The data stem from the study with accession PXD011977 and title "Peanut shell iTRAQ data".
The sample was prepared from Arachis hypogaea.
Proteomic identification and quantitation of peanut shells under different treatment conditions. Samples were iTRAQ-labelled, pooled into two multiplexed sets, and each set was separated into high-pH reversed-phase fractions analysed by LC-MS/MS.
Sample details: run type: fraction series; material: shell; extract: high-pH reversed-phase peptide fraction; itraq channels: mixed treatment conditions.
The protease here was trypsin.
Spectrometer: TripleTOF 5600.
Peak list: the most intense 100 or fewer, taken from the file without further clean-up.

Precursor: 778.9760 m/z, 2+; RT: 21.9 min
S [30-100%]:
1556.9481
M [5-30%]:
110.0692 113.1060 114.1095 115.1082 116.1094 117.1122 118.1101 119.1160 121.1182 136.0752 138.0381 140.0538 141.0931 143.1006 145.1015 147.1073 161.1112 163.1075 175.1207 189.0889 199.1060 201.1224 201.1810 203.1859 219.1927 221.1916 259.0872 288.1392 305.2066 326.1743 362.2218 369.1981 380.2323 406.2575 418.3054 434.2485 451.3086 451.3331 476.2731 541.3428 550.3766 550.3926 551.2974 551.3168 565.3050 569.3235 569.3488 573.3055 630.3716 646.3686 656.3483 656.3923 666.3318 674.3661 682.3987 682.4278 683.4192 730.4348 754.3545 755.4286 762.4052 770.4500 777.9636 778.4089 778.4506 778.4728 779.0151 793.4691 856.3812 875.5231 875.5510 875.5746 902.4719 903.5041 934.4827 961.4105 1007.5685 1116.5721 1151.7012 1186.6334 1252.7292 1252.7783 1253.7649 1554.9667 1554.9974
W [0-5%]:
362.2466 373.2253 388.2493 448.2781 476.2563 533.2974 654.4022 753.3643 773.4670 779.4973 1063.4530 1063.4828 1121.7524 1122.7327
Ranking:
1. (itraq8)-TYIPLDVK(itraq8) - 90%
Chemical formula: C59[13C]14H121N15[15N]2O19; Precursor mass error: -3.9 ppm; Cleavages seen: 4 of 7; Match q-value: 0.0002
Fragment ions: 1556.9481 prec, 116.1094 reporter ion, 117.1122 reporter ion, 115.1082 reporter ion, 875.5510 y5, 113.1060 reporter ion, 114.1095 reporter ion, 118.1101 reporter ion, 121.1182 reporter ion, 550.3926 y2, 119.1160 reporter ion, 682.3987 b3, 1151.7012 y7, 1007.5685 b6, 406.2575 b1, 136.0752 Imm-Y, 551.3168 b2-H2O, 569.3235 b2, 654.4022 a3